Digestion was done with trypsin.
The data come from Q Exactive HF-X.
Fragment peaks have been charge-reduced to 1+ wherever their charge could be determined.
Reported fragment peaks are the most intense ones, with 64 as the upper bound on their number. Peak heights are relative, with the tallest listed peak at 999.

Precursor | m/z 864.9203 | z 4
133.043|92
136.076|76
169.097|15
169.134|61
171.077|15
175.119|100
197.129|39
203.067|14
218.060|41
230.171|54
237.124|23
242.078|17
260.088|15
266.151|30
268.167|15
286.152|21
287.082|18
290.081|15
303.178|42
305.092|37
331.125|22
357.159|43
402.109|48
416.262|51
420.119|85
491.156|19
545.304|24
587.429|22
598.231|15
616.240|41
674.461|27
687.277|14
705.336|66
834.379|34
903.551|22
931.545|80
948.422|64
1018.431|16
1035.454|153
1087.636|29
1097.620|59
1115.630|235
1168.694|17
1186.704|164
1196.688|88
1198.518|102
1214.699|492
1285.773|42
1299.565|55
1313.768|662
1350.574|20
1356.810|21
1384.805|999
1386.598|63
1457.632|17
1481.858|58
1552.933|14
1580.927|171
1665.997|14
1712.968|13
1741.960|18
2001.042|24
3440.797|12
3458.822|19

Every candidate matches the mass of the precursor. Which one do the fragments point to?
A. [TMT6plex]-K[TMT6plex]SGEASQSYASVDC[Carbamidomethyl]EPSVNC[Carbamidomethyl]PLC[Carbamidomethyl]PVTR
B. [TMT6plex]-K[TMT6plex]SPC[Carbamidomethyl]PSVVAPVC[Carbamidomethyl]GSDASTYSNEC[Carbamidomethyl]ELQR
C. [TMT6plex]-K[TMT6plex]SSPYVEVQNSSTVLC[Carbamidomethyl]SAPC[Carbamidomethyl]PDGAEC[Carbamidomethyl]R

B; [TMT6plex]-K[TMT6plex]SPC[Carbamidomethyl]PSVVAPVC[Carbamidomethyl]GSDASTYSNEC[Carbamidomethyl]ELQR. Matched ions (b and y): 4 for A, 21 for B and 3 for C.

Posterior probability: 99%
Interpreted peaks: 133.043 -> imm(C(cam)), 136.076 -> imm(Y), 169.097 -> internal AP, 169.134 -> internal PV-CO, 175.119 -> y1, 197.129 -> internal PV, 203.067 -> internal SD, 218.060 -> internal C[Carbamidomethyl]G, 230.171 -> cleaved tag, 242.078 -> internal GSD-H2O, 260.088 -> internal GSD, 268.167 -> internal VAP, 286.152 -> y2-NH3, 287.082 -> internal C[Carbamidomethyl]GS-H2O, 290.081 -> internal EC[Carbamidomethyl], 303.178 -> y2, 305.092 -> internal C[Carbamidomethyl]GS, 331.125 -> internal SNE, 357.159 -> internal PVC[Carbamidomethyl], 416.262 -> y3, 420.119 -> internal C[Carbamidomethyl]GSD, 491.156 -> internal SNEC[Carbamidomethyl], 545.304 -> y4, 587.429 -> b1, 616.240 -> internal PVC[Carbamidomethyl]GSD, 674.461 -> b2, 705.336 -> y5, 834.379 -> y6, 903.551 -> a4, 931.545 -> b4, 948.422 -> y7, 1018.431 -> y8-NH3, 1035.454 -> y8, 1087.636 -> a6, 1097.620 -> b6-H2O, 1115.630 -> b6, 1186.704 -> a7, 1196.688 -> b7-H2O, 1198.518 -> y9, 1214.699 -> b7, 1285.773 -> a8, 1299.565 -> y10, 1313.768 -> b8, 1356.810 -> a9, 1384.805 -> b9, 1386.598 -> y11, 1457.632 -> y12, 1481.858 -> b10, 1552.933 -> a11, 1580.927 -> b11